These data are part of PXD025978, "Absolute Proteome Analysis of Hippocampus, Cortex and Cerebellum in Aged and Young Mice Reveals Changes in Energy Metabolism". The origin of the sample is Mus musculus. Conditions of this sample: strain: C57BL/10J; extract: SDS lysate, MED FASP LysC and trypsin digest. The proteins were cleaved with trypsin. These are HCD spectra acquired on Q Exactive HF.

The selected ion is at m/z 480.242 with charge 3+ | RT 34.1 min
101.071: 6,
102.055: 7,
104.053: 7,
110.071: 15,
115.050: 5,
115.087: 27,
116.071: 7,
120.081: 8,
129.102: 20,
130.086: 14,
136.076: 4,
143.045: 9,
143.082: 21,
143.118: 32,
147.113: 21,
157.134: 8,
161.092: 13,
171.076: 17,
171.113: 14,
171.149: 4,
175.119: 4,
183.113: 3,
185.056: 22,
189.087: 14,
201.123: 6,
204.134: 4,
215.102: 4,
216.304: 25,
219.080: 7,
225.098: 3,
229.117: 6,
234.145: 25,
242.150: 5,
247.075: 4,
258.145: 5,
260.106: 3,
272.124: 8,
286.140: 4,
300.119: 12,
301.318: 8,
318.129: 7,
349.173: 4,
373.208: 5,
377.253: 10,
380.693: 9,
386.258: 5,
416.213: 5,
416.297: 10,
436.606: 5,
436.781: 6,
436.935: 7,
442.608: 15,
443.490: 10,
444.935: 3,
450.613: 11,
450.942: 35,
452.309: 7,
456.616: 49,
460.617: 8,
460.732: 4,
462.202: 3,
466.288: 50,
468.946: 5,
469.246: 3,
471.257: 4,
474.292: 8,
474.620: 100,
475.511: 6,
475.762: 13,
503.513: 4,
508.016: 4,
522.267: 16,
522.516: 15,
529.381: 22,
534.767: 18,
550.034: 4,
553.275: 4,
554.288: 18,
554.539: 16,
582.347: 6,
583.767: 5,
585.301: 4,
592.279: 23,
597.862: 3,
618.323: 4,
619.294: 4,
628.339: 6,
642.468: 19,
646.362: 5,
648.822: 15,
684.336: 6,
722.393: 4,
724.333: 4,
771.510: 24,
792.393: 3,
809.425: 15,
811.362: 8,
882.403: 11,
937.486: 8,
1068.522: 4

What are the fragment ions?
115.087 a2+, 592.279 y9++, 143.082 b2+, 147.113 y1+, 129.102 y1-H2O+, 534.767 y8++, 648.822 y10++, 809.425 y6+, 130.086 y1-NH3+, 937.486 y7+, 104.053 imm M, 684.336 y11++, 101.071 imm Q, 583.767 y9-NH3++, 258.145 y2-NH3+, 460.732 y7-NH3++, 722.393 y5+, 1068.522 y8+, 136.076 imm Y, 469.246 y7++, 792.393 y6-NH3+

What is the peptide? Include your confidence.
AALDMQSYRQQK
Estimated confidence: 99%
Likely co-fragmented peptide: EGEIRLLK/2 at m/z 479.29, with 529.381 y4+, 585.301 b5+, 642.468 y5+, 771.510 y6+